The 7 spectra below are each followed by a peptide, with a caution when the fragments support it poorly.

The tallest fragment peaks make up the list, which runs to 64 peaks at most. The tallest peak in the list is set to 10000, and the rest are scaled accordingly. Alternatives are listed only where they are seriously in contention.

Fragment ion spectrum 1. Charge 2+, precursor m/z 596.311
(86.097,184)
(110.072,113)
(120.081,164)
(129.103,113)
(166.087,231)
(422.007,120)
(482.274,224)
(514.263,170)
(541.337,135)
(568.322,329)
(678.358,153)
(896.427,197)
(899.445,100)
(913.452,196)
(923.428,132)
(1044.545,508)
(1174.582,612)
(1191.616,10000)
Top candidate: RELDRNELF [probable, 90%]
Modifications: none
Formula: C51H82N16O17
Explained intensity: 83%
Protein: Dynamin-like GTPase OPA1, mitochondrial (OPA1, O60313)
Order not shown by the fragments: R1-D4, R5-E7
Peak annotations:
(86.097,184) imm(L/I)
(110.072,113) unknown
(120.081,164) imm(F)
(129.103,113) unknown
(166.087,231) y1
(422.007,120) unknown
(482.274,224) unknown
(514.263,170) b4
(541.337,135) unknown
(568.322,329) unknown
(678.358,153) y5
(896.427,197) b7-NH3
(899.445,100) unknown
(913.452,196) b7
(923.428,132) unknown
(1044.545,508) unknown
(1174.582,612) unknown
(1191.616,10000) p

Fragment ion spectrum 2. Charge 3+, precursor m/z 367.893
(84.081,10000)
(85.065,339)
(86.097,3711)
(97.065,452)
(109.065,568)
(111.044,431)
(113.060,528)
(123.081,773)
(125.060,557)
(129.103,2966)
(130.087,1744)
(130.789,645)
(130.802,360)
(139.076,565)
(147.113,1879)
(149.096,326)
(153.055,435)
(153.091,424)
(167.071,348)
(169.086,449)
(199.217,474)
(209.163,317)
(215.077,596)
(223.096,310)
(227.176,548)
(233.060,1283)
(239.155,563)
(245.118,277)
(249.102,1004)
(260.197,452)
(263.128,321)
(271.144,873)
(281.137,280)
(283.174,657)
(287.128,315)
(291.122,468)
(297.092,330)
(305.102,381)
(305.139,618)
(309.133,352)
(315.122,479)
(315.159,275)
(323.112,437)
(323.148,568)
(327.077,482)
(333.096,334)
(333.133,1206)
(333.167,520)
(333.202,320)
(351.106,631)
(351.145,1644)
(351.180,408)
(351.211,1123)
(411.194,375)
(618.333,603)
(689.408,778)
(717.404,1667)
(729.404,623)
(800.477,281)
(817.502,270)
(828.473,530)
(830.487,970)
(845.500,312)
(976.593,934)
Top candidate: KQKEIQSLK [likely, 75%]; KQRLSRWK [unlikely, 10%]
More than one peptide fits the precursor and some of the fragments.
Peak annotations (best match):
(84.081,10000) imm(K-NH3)
(85.065,339) unknown
(86.097,3711) imm(L/I)
(97.065,452) unknown
(109.065,568) unknown
(111.044,431) unknown
(113.060,528) unknown
(123.081,773) unknown
(125.060,557) unknown
(129.103,2966) y1-H2O
(130.087,1744) y1-NH3
(130.789,645) unknown
(130.802,360) unknown
(139.076,565) unknown
(147.113,1879) y1
(149.096,326) unknown
(153.055,435) unknown
(153.091,424) unknown
(167.071,348) unknown
(169.086,449) unknown
(199.217,474) unknown
(209.163,317) unknown
(215.077,596) unknown
(223.096,310) unknown
(227.176,548) unknown
(233.060,1283) unknown
(239.155,563) b2-H2O
(245.118,277) unknown
(249.102,1004) unknown
(260.197,452) y2
(263.128,321) unknown
(271.144,873) unknown
(281.137,280) unknown
(283.174,657) unknown
(287.128,315) unknown
(291.122,468) unknown
(297.092,330) unknown
(305.102,381) unknown
(305.139,618) unknown
(309.133,352) unknown
(315.122,479) unknown
(315.159,275) unknown
(323.112,437) unknown
(323.148,568) unknown
(327.077,482) unknown
(333.096,334) unknown
(333.133,1206) unknown
(333.167,520) unknown
(333.202,320) unknown
(351.106,631) unknown
(351.145,1644) unknown
(351.180,408) unknown
(351.211,1123) unknown
(411.194,375) unknown
(618.333,603) unknown
(689.408,778) unknown
(717.404,1667) y6
(729.404,623) unknown
(800.477,281) unknown
(817.502,270) unknown
(828.473,530) y7-NH3
(830.487,970) unknown
(845.500,312) y7
(976.593,934) unknown

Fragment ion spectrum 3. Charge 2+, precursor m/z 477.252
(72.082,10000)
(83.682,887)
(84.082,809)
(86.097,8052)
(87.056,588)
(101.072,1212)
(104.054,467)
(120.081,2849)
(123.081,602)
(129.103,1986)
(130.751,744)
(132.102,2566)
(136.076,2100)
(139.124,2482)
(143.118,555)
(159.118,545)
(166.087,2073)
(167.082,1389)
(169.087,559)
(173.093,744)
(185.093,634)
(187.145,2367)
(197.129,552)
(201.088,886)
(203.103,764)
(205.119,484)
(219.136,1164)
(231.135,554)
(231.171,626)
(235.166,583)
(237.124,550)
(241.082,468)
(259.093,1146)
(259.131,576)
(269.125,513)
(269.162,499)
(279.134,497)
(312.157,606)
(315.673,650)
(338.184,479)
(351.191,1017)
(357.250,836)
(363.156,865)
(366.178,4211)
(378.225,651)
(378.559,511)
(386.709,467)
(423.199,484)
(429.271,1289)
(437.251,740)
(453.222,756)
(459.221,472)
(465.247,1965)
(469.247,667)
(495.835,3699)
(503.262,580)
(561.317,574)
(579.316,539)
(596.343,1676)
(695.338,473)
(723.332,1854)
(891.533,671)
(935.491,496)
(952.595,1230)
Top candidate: EEVPPGNVL [confident, 98%]
Modifications: none
Formula: C42H68N10O15
Explained intensity: 42%
Protein: Elongation factor-like GTPase 1 (EFL1, Q7Z2Z2)
Order not shown by the fragments: P4-N7
Peak annotations:
(72.082,10000) imm(V)
(83.682,887) unknown
(84.082,809) unknown
(86.097,8052) imm(L/I)
(87.056,588) imm(N)
(101.072,1212) unknown
(104.054,467) unknown
(120.081,2849) unknown
(123.081,602) unknown
(129.103,1986) unknown
(130.751,744) unknown
(132.102,2566) y1
(136.076,2100) unknown
(139.124,2482) unknown
(143.118,555) unknown
(159.118,545) unknown
(166.087,2073) unknown
(167.082,1389) unknown
(169.087,559) unknown
(173.093,744) unknown
(185.093,634) unknown
(187.145,2367) unknown
(197.129,552) unknown
(201.088,886) unknown
(203.103,764) unknown
(205.119,484) unknown
(219.136,1164) unknown
(231.135,554) unknown
(231.171,626) y2
(235.166,583) unknown
(237.124,550) unknown
(241.082,468) b2-H2O
(259.093,1146) b2
(259.131,576) unknown
(269.125,513) internal PGN
(269.162,499) unknown
(279.134,497) unknown
(312.157,606) unknown
(315.673,650) unknown
(338.184,479) unknown
(351.191,1017) unknown
(357.250,836) unknown
(363.156,865) unknown
(366.178,4211) internal PPGN
(378.225,651) unknown
(378.559,511) unknown
(386.709,467) unknown
(423.199,484) unknown
(429.271,1289) unknown
(437.251,740) unknown
(453.222,756) unknown
(459.221,472) unknown
(465.247,1965) internal PPGNV
(469.247,667) unknown
(495.835,3699) unknown
(503.262,580) unknown
(561.317,574) unknown
(579.316,539) y6-NH3
(596.343,1676) y6
(695.338,473) a7
(723.332,1854) b7
(891.533,671) unknown
(935.491,496) unknown
(952.595,1230) unknown

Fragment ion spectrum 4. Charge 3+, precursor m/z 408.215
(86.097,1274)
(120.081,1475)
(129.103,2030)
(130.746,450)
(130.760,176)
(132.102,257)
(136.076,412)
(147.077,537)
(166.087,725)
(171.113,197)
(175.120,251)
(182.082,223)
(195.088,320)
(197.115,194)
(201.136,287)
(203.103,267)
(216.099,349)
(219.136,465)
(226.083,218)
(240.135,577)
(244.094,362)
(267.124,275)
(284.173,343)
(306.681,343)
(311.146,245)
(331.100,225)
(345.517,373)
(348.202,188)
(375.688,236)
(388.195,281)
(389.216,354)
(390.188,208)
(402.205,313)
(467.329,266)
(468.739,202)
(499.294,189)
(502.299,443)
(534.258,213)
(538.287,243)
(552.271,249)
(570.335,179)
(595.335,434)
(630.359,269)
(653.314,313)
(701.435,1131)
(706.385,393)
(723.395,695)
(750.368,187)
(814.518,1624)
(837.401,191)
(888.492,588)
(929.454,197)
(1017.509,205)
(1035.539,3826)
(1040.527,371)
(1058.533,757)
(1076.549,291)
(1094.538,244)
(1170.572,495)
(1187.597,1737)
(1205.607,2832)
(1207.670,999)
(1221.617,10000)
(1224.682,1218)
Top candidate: KEKSPTEEKF [probable, 90%]
Modifications: none
Formula: C54H87N13O19
Explained intensity: 11%
Protein: Phosphatidylinositol 4,5-bisphosphate 3-kinase catalytic subunit gamma isoform (PIK3CG, P48736)
Order not shown by the fragments: E2-K3
Peak annotations:
(86.097,1274) unknown
(120.081,1475) imm(F)
(129.103,2030) unknown
(130.746,450) unknown
(130.760,176) unknown
(132.102,257) unknown
(136.076,412) unknown
(147.077,537) unknown
(166.087,725) y1
(171.113,197) unknown
(175.120,251) unknown
(182.082,223) unknown
(195.088,320) unknown
(197.115,194) unknown
(201.136,287) unknown
(203.103,267) unknown
(216.099,349) unknown
(219.136,465) unknown
(226.083,218) unknown
(240.135,577) b2-H2O
(244.094,362) unknown
(267.124,275) unknown
(284.173,343) unknown
(306.681,343) unknown
(311.146,245) unknown
(331.100,225) unknown
(345.517,373) unknown
(348.202,188) unknown
(375.688,236) y6^2
(388.195,281) unknown
(389.216,354) unknown
(390.188,208) unknown
(402.205,313) unknown
(467.329,266) unknown
(468.739,202) unknown
(499.294,189) unknown
(502.299,443) unknown
(534.258,213) y4-H2O
(538.287,243) unknown
(552.271,249) y4
(570.335,179) unknown
(595.335,434) unknown
(630.359,269) unknown
(653.314,313) y5
(701.435,1131) unknown
(706.385,393) unknown
(723.395,695) unknown
(750.368,187) y6
(814.518,1624) unknown
(837.401,191) y7
(888.492,588) unknown
(929.454,197) b8
(1017.509,205) unknown
(1035.539,3826) unknown
(1040.527,371) b9-NH3
(1058.533,757) unknown
(1076.549,291) unknown
(1094.538,244) y9
(1170.572,495) unknown
(1187.597,1737) unknown
(1205.607,2832) unknown
(1207.670,999) unknown
(1221.617,10000) unknown
(1224.682,1218) unknown

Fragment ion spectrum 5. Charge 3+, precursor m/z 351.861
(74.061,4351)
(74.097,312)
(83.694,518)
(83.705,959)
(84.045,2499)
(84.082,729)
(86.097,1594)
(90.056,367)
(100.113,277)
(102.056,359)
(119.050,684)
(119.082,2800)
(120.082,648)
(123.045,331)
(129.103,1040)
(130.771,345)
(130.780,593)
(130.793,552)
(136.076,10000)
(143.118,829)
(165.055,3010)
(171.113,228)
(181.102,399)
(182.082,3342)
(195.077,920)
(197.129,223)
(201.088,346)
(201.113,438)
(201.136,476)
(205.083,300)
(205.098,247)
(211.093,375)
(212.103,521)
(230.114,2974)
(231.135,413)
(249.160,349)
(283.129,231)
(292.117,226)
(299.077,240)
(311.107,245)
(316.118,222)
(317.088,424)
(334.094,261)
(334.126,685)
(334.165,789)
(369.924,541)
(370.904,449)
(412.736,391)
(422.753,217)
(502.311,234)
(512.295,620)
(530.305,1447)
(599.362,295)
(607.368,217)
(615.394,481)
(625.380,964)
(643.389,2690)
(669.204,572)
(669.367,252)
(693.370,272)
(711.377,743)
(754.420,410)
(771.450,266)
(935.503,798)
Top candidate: TQIKRGSTY [confident, 99%]
Modifications: none
Formula: C45H76N14O15
Explained intensity: 49%
Protein: Guanine nucleotide exchange protein SMCR8 (SMCR8, Q8TEV9)
Order not shown by the fragments: T1-Q2, K4-S7
Peak annotations:
(74.061,4351) a1
(74.097,312) unknown
(83.694,518) unknown
(83.705,959) unknown
(84.045,2499) imm(Q-NH3)
(84.082,729) imm(K-NH3)
(86.097,1594) imm(L/I)
(90.056,367) unknown
(100.113,277) unknown
(102.056,359) unknown
(119.050,684) unknown
(119.082,2800) unknown
(120.082,648) unknown
(123.045,331) unknown
(129.103,1040) unknown
(130.771,345) unknown
(130.780,593) unknown
(130.793,552) unknown
(136.076,10000) imm(Y)
(143.118,829) unknown
(165.055,3010) unknown
(171.113,228) unknown
(181.102,399) unknown
(182.082,3342) y1
(195.077,920) unknown
(197.129,223) unknown
(201.088,346) unknown
(201.113,438) unknown
(201.136,476) unknown
(205.083,300) unknown
(205.098,247) unknown
(211.093,375) unknown
(212.103,521) b2-H2O
(230.114,2974) b2
(231.135,413) unknown
(249.160,349) unknown
(283.129,231) y2
(292.117,226) unknown
(299.077,240) unknown
(311.107,245) unknown
(316.118,222) unknown
(317.088,424) unknown
(334.094,261) unknown
(334.126,685) unknown
(334.165,789) unknown
(369.924,541) unknown
(370.904,449) unknown
(412.736,391) y7^2
(422.753,217) unknown
(502.311,234) unknown
(512.295,620) unknown
(530.305,1447) unknown
(599.362,295) unknown
(607.368,217) unknown
(615.394,481) unknown
(625.380,964) unknown
(643.389,2690) unknown
(669.204,572) unknown
(669.367,252) unknown
(693.370,272) y6-H2O
(711.377,743) y6
(754.420,410) b7-NH3
(771.450,266) b7
(935.503,798) y8-NH3

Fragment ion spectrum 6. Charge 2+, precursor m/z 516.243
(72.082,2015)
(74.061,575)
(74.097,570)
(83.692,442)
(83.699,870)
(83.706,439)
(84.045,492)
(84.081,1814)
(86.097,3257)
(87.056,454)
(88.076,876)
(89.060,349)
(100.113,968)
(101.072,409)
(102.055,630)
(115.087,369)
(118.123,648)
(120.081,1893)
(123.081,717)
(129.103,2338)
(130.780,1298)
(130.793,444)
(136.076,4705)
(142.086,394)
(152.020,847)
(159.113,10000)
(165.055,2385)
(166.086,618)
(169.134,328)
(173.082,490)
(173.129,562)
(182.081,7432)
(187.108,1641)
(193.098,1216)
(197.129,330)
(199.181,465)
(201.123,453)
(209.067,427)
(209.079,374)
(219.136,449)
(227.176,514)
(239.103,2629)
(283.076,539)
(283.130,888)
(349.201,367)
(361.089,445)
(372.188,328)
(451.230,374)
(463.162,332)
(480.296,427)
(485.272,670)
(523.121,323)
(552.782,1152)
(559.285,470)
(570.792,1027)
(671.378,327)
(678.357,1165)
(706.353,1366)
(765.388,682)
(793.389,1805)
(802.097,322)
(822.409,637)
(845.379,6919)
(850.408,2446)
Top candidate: SVSREFSGY [confident, 99%]
Modifications: none
Formula: C45H66N12O16
Explained intensity: 58%
Protein: Annexin A7 (ANXA7, P20073)
Order not shown by the fragments: S1-V2, S3-E5
Peak annotations:
(72.082,2015) imm(V)
(74.061,575) unknown
(74.097,570) unknown
(83.692,442) unknown
(83.699,870) unknown
(83.706,439) unknown
(84.045,492) imm(E-H2O)
(84.081,1814) unknown
(86.097,3257) unknown
(87.056,454) unknown
(88.076,876) unknown
(89.060,349) unknown
(100.113,968) unknown
(101.072,409) unknown
(102.055,630) imm(E)
(115.087,369) unknown
(118.123,648) unknown
(120.081,1893) imm(F)
(123.081,717) unknown
(129.103,2338) unknown
(130.780,1298) unknown
(130.793,444) unknown
(136.076,4705) imm(Y)
(142.086,394) unknown
(152.020,847) unknown
(159.113,10000) a2
(165.055,2385) unknown
(166.086,618) unknown
(169.134,328) unknown
(173.082,490) unknown
(173.129,562) unknown
(182.081,7432) y1
(187.108,1641) b2
(193.098,1216) unknown
(197.129,330) unknown
(199.181,465) unknown
(201.123,453) unknown
(209.067,427) unknown
(209.079,374) unknown
(219.136,449) unknown
(227.176,514) unknown
(239.103,2629) y2
(283.076,539) unknown
(283.130,888) unknown
(349.201,367) unknown
(361.089,445) unknown
(372.188,328) unknown
(451.230,374) unknown
(463.162,332) unknown
(480.296,427) unknown
(485.272,670) unknown
(523.121,323) unknown
(552.782,1152) unknown
(559.285,470) b5
(570.792,1027) unknown
(671.378,327) unknown
(678.357,1165) a6
(706.353,1366) b6
(765.388,682) a7
(793.389,1805) b7
(802.097,322) unknown
(822.409,637) a8
(845.379,6919) y7
(850.408,2446) b8

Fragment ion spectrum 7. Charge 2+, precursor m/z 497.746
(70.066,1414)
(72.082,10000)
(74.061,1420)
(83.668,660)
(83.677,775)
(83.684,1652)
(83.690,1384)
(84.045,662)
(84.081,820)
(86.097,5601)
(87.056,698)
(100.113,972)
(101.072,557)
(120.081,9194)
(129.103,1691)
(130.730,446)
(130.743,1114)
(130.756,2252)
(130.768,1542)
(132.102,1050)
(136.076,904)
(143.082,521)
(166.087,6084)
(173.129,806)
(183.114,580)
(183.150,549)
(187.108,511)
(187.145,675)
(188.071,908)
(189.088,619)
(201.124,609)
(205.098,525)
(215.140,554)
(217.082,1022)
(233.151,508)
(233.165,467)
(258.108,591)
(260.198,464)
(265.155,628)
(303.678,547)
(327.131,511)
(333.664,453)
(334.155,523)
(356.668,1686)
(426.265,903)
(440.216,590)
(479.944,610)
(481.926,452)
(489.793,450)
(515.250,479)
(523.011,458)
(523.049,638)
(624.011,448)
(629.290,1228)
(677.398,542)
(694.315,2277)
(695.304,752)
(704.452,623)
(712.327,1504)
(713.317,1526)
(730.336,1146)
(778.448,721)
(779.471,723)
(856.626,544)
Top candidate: QESLGNTVF [confident, 99%]
Modifications: none
Formula: C43H67N11O16
Explained intensity: 56%
Protein: E3 ubiquitin-protein ligase Praja-2 (PJA2, O43164)
Order not shown by the fragments: Q1-E2, S3-G5
Peak annotations:
(70.066,1414) unknown
(72.082,10000) imm(V)
(74.061,1420) imm(T)
(83.668,660) unknown
(83.677,775) unknown
(83.684,1652) unknown
(83.690,1384) unknown
(84.045,662) imm(E-H2O)
(84.081,820) unknown
(86.097,5601) imm(L/I)
(87.056,698) imm(N)
(100.113,972) unknown
(101.072,557) a1
(120.081,9194) imm(F)
(129.103,1691) unknown
(130.730,446) unknown
(130.743,1114) unknown
(130.756,2252) unknown
(130.768,1542) unknown
(132.102,1050) unknown
(136.076,904) unknown
(143.082,521) unknown
(166.087,6084) y1
(173.129,806) internal SL-CO
(183.114,580) internal SL-H2O
(183.150,549) unknown
(187.108,511) unknown
(187.145,675) unknown
(188.071,908) unknown
(189.088,619) internal ES-CO
(201.124,609) internal SL
(205.098,525) unknown
(215.140,554) unknown
(217.082,1022) internal ES
(233.151,508) unknown
(233.165,467) unknown
(258.108,591) b2
(260.198,464) unknown
(265.155,628) y2
(303.678,547) unknown
(327.131,511) b3-H2O
(333.664,453) unknown
(334.155,523) unknown
(356.668,1686) unknown
(426.265,903) unknown
(440.216,590) b4-H2O
(479.944,610) unknown
(481.926,452) unknown
(489.793,450) unknown
(515.250,479) b5
(523.011,458) unknown
(523.049,638) unknown
(624.011,448) unknown
(629.290,1228) b6
(677.398,542) unknown
(694.315,2277) unknown
(695.304,752) unknown
(704.452,623) unknown
(712.327,1504) b7-H2O
(713.317,1526) b7-NH3
(730.336,1146) b7
(778.448,721) unknown
(779.471,723) unknown
(856.626,544) unknown

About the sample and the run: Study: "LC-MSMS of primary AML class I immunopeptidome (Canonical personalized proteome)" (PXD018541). Organism: Homo sapiens. About 98 million thawed leukemic blasts were snap-frozen. MHC class I peptides were immunopurified and analysed by label-free LC-MS/MS on a Q Exactive HF, mostly in two technical replicates per sample. Enzyme field: none; sample not digested. Data acquired on Q Exactive HF.